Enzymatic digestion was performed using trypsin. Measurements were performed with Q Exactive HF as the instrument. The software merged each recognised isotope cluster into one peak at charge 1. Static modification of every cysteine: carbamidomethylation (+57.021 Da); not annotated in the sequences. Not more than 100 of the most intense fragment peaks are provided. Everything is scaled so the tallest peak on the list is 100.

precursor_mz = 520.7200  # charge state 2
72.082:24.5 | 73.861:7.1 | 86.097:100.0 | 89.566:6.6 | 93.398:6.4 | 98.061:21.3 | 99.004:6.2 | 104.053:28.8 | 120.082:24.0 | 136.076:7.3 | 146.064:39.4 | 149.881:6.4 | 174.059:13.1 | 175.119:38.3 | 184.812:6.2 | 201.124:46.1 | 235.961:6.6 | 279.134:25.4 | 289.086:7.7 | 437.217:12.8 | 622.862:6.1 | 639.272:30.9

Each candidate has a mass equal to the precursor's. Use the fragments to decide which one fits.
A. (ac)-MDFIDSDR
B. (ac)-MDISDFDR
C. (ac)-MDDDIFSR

(ac)-MDISDFDR, listed as B.

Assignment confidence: high, 99%
Peak annotations: 86.097 (imm(L/I)), 104.053 (imm(M)), 120.082 (imm(F)), 146.064 (a1), 174.059 (b1), 175.119 (y1), 201.124 (internal IS), 289.086 (b2), 437.217 (y3), 639.272 (y5)